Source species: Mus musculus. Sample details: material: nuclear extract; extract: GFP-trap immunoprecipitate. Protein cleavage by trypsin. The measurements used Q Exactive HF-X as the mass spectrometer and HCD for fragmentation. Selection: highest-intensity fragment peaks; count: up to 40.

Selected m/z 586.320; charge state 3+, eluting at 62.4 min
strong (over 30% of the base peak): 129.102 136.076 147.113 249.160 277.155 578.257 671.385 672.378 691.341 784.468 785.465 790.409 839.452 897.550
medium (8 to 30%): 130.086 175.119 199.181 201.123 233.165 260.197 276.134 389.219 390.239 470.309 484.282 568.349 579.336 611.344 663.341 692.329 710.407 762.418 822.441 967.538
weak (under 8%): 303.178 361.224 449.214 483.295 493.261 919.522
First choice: RYEEIVKEVSTYIK, 99%
Elemental formula: C80H129N19O25
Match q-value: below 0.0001
Organism: Mus musculus
Order taken from the database: R1-E3, S10-Y12
Fragment assignments:
y1-H2O: 129.10
imm Y: 136.08
b6: 790.41
b5: 691.34
y1: 147.11
b4: 578.26
y7: 839.45
y1-NH3: 130.09
a6: 762.42
y8: 967.54
y2: 260.20
y5: 611.34
y6: 710.41
y8 2+: 484.28
b3: 449.21